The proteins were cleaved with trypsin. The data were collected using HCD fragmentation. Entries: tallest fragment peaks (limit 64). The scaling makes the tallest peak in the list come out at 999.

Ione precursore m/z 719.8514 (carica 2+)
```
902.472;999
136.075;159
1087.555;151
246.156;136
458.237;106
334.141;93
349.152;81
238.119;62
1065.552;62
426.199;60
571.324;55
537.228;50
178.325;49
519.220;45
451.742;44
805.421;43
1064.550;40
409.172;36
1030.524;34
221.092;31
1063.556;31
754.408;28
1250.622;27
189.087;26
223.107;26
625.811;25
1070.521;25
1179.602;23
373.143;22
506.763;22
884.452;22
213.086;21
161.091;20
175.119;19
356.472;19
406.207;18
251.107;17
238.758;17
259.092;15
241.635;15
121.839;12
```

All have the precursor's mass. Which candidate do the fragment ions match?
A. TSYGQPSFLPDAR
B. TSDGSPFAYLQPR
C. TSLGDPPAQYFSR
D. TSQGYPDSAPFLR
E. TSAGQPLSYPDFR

A, peptide TSYGQPSFLPDAR. The matched b and y ions number 14 for A, 4 for B, 4 for C, 9 for D and 5 for E.

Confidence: 0.99
Interpreted peaks:
* 175.12 = y1+
* 246.16 = y2+
* 458.24 = y4+
* 571.32 = y5+
* 805.42 = y7+
* 902.47 = y8+
* 451.74 = y8++
* 1030.52 = y9+
* 1087.56 = y10+
* 1250.62 = y11+
* 625.81 = y11++
* 189.09 = b2+
* 409.17 = b4+
* 537.23 = b5+
* 884.45 = y8-H2O+
* 506.76 = y9-H2O++
* 1070.52 = y10-NH3+
* 334.14 = b3-H2O+
* 519.22 = b5-H2O+
* 161.09 = a2+
* 213.09 = int. PD
* 221.09 = int. YG
* 349.15 = int. YGQ
* 136.08 = immonium Y